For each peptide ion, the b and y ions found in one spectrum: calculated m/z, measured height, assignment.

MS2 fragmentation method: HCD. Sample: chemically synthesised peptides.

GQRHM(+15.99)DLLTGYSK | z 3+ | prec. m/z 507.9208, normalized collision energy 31
[147.113,56] "y1"
[199.108,11] "y3(2+)"
[234.145,32] "y2"
[240.127,19] "b4(2+)"
[313.645,17] "b5(2+)"
[342.188,8] "b3"
[371.158,100] "b6(2+)"
[397.208,12] "y3"
[427.701,51] "b7(2+)"
[454.230,28] "y4"
[479.247,27] "b4"
[484.243,36] "b8(2+)"
[534.766,18] "b9(2+)"
[555.277,80] "y5"
[563.277,30] "b10(2+)"
[644.809,10] "b11(2+)"
[668.361,64] "y6"
[668.838,51] "y11(2+)"
[688.325,17] "b12(2+)"
[741.310,10] "b6"
[781.445,20] "y7"
[896.472,11] "y8"

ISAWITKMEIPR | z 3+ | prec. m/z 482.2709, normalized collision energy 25
[136.589,1] "y2(2+)"
[175.119,1] "y1"
[201.123,9] "b2"
[272.172,3] "y2"
[323.173,1] "y5(2+)"
[385.256,3] "y3"
[387.221,2] "y6(2+)"
[400.737,1] "b7(2+)"
[437.744,4] "y7(2+)"
[458.240,2] "b4"
[494.286,12] "y8(2+)"
[514.298,3] "y4"
[530.778,1] "b9(2+)"
[571.324,1] "b5"
[587.320,19] "b10(2+)"
[587.326,19] "y9(2+)"
[622.845,47] "y10(2+)"
[645.339,8] "y5"
[666.361,100] "y11(2+)"
[773.434,3] "y6"
[800.466,1] "b7"
[874.482,8] "y7"
[931.507,1] "b8"
[987.566,2] "y8"
[1060.550,1] "b9"

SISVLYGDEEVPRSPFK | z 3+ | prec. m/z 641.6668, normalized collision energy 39
[147.113,22] "y1"
[201.123,65] "b2"
[288.155,27] "b3"
[294.181,6] "y2"
[366.214,4] "y6(2+)"
[387.224,4] "b4"
[391.234,11] "y3"
[415.748,2] "y7(2+)"
[478.266,8] "y4"
[480.269,1] "y8(2+)"
[544.790,6] "y9(2+)"
[602.304,3] "y10(2+)"
[630.815,13] "y11(2+)"
[634.367,4] "y5"
[712.346,17] "y12(2+)"
[731.420,100] "y6"
[768.888,5] "y13(2+)"
[830.488,26] "y7"
[959.531,20] "y8"
[1088.573,22] "y9"
[1203.600,9] "y10"
[1260.622,45] "y11"
[1423.685,16] "y12"
[1536.769,4] "y13"

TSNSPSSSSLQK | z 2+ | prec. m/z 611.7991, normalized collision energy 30
[147.113,13] "y1"
[189.087,25] "b2"
[275.171,6] "y2"
[303.130,8] "b3"
[388.255,4] "y3"
[390.162,25] "b4"
[417.222,24] "y8(2+)"
[460.738,6] "y9(2+)"
[475.287,4] "y4"
[562.320,5] "y5"
[649.352,5] "y6"
[736.384,11] "y7"
[833.436,100] "y8"
[920.468,29] "y9"
[1034.511,18] "y10"

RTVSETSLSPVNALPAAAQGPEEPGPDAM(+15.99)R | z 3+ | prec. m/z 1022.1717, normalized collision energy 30
[175.119,5] "y1"
[258.156,1] "b2"
[322.154,2] "y2"
[357.224,2] "b3"
[380.176,4] "y7(2+)"
[393.191,10] "y3"
[444.257,1] "b4"
[481.251,4] "b9(2+)"
[529.777,5] "b10(2+)"
[557.745,6] "y10(2+)"
[573.299,5] "b5"
[579.312,4] "b11(2+)"
[586.256,4] "y11(2+)"
[605.271,3] "y5"
[636.333,7] "b12(2+)"
[650.285,1] "y12(2+)"
[662.293,3] "y6"
[671.852,100] "b13(2+)"
[674.347,5] "b6"
[728.394,5] "b14(2+)"
[759.345,54] "y7"
[761.379,7] "b7"
[776.920,1] "b15(2+)"
[805.367,19] "y16(2+)"
[861.909,1] "y17(2+)"
[874.463,20] "b8"
[888.388,7] "y8"
[961.495,42] "b9"
[976.016,2] "b20(2+)"
[1017.431,2] "y9"
[1114.483,18] "y10"
[1157.616,10] "b11"
[1171.505,30] "y11"
[1271.659,5] "b12"
[1299.563,8] "y12"
[1342.696,16] "b13"
[1370.600,8] "y13"
[1441.638,4] "y14"
[1455.780,50] "b14"
[1512.675,2] "y15"
[1609.728,28] "y16"
[1623.870,2] "b16"
[1694.907,2] "b17"
[1765.944,2] "b18"
[1894.003,2] "b19"
[1951.024,1] "b20"

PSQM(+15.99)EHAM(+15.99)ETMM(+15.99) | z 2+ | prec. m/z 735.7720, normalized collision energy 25
[166.053,99] "y1"
[185.092,6] "b2"
[297.094,68] "y2"
[398.141,22] "y3"
[527.184,10] "y4"
[537.205,18] "b9(2+)"
[587.729,100] "b10(2+)"
[589.229,10] "b5"
[643.730,9] "y10(2+)"
[653.249,57] "b11(2+)"
[674.219,8] "y5"
[726.288,26] "b6"
[745.257,18] "y6"
[797.325,18] "b7"
[882.315,17] "y7"
[944.360,19] "b8"
[1073.403,25] "b9"
[1174.450,39] "b10"
[1305.491,41] "b11"
[1373.484,12] "y11"